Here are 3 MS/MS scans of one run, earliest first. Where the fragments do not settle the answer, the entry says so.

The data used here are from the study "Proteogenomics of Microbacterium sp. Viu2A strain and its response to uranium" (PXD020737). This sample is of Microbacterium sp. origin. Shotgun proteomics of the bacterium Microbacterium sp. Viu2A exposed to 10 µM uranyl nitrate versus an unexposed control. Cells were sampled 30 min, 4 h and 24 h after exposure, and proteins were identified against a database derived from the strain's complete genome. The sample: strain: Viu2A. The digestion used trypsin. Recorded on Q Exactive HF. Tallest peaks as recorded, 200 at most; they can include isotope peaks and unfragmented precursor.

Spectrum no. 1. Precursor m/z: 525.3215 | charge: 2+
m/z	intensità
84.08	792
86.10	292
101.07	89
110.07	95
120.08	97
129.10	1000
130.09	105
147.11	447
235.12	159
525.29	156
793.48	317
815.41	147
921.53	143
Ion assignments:
ion	m/z
y1 +K	147.11
y7	793.48
y8 +Q	921.53
y1-H2O	129.10
y1-NH3	130.09
K-NH3 immonium	84.08
L/I immonium	86.10
Q immonium	101.07
F immonium	120.08
Leading candidate: KQSVTVFLK, 0.90

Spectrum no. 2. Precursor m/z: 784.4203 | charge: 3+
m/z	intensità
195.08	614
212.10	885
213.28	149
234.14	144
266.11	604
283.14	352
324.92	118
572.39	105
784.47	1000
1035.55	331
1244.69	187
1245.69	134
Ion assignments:
ion	m/z
y2 +SK	234.14
y11	1244.69
b2 +NP	212.10
b3 +A	283.14
b2-NH3	195.08
b3-NH3	266.11
y11 isotope	1245.69
Leading candidate: NPAPEEGVTLVPVRDETLSLSK, 0.60

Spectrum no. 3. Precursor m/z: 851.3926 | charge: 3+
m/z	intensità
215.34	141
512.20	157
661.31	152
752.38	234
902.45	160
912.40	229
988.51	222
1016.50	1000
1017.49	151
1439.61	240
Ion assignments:
ion	m/z
y6	752.38
y7 +C(+57.02)	912.40
y12	1439.61
b5	661.31
b7 +LQ	902.45
b8 +N	1016.50
internal-PPSDD	512.20
Leading candidate: MRFPELQNPPSDDIC(+57.02)YATQNR, 0.90